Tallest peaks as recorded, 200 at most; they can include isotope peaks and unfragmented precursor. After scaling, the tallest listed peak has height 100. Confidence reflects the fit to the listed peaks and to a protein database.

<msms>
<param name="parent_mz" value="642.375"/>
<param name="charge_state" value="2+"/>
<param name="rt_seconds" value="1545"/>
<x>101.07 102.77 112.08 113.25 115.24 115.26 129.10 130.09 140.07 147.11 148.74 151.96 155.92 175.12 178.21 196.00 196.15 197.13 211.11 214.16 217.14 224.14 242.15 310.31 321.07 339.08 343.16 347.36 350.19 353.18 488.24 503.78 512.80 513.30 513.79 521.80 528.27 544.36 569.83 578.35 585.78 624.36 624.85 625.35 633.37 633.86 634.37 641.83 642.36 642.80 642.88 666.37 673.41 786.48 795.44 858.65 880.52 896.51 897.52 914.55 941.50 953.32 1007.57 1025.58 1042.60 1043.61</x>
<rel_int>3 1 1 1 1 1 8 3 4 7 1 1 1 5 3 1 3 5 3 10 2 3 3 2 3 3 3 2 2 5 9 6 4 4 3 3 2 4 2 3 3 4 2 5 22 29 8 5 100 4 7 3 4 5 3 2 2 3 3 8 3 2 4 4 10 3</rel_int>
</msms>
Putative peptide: QLQQIERQLK, probability 0.99
Mods: none
Formula: C55H98N18O17
Monoisotopic mass: 1282.7357 Da
Cleavages seen: 8 of 9
Peak assignments:
147.11 y1
544.36 y4
673.41 y5
786.48 y6
914.55 y7
1042.60 y8
521.80 y8^2+
578.35 y9^2+
242.15 b2
896.51 b7
129.10 y1-H2O
130.09 y1-NH3
1025.58 y8-NH3
512.80 y8-H2O^2+
569.83 y9-NH3^2+
224.14 b2-H2O
353.18 b3-NH3
503.78 b8-H2O^2+
101.07 a1
214.16 a2
633.37 precursor-H2O^2+
633.86 precursor-NH3^2+
513.30 y8-H2O^2+ isotope
634.37 precursor-NH3^2+ isotope
897.52 b7 isotope

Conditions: Sample details: run type: standard. Fragmentation was carried out by HCD. The peptides are synthetic standards.